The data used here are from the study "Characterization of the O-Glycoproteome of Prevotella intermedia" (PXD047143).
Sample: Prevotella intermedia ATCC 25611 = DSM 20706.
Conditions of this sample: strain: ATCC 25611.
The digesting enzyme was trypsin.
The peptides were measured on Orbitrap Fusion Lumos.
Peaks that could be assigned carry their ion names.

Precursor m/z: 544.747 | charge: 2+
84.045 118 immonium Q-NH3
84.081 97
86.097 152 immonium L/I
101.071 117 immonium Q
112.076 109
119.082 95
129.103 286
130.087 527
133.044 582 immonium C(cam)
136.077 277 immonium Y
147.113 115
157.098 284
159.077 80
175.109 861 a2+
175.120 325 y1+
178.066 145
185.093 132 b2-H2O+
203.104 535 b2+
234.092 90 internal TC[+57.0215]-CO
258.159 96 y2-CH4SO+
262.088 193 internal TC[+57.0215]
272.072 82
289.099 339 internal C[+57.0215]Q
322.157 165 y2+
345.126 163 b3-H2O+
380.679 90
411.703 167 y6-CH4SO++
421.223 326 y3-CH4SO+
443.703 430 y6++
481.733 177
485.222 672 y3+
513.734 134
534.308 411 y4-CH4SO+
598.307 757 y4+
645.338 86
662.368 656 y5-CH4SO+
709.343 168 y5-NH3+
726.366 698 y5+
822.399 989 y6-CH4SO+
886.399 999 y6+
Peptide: TTC[+57.0215]QLYM[+15.9949]R
Probability: 0.99
PTMs: carbamidomethylation on C3 and oxidation on M7
Calculated monoisotopic mass: 1087.4791 Da
Share of listed intensity explained: 82%
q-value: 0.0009
Precursor neutral mass: 1087.479 Da
Cleavage: one end was not made by the enzyme
Order not shown by the fragments: none